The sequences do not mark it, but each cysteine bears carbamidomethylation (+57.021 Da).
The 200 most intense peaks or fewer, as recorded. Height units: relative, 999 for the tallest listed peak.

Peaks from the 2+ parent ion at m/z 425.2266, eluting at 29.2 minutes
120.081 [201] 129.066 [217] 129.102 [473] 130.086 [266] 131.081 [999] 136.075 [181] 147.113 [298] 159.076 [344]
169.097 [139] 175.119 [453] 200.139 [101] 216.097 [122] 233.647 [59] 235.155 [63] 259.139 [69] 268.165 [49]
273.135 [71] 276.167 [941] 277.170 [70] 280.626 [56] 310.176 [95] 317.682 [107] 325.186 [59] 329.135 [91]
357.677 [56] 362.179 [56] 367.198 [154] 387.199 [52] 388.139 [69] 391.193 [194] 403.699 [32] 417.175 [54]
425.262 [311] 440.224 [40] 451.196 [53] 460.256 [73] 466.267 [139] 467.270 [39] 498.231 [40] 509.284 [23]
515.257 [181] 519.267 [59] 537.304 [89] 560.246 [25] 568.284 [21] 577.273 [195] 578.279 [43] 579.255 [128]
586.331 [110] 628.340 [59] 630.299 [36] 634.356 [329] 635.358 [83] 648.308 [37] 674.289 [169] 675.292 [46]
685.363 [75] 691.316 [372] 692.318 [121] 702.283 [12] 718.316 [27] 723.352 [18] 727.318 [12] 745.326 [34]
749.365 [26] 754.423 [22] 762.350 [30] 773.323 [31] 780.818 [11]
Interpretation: TNPAVGYK
Confidence: 99%
Formula: C38H60N10O12
Theoretical neutral mass: 848.4392 Da
Share of listed intensity explained: 27%
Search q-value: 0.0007
Residues whose order the peaks leave open: T1-N2
Peak labels: y1-18 = 129.102, y1-17 = 130.086, immonium Y = 136.075, y1 = 147.113, b2 = 216.097, int(PAV) = 268.165, y2 = 310.176, y6^2+ = 317.682, int(PAVG) = 325.186, y3 = 367.198, y4 = 466.267, y4 M+1 = 467.270, y5 = 537.304, y6 = 634.356, y6 M+1 = 635.358

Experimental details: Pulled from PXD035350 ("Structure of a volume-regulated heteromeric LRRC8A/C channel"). The study's record names Homo sapiens and Mus musculus. Protein digestion was performed with trypsin. Instrument = Orbitrap Exploris 480.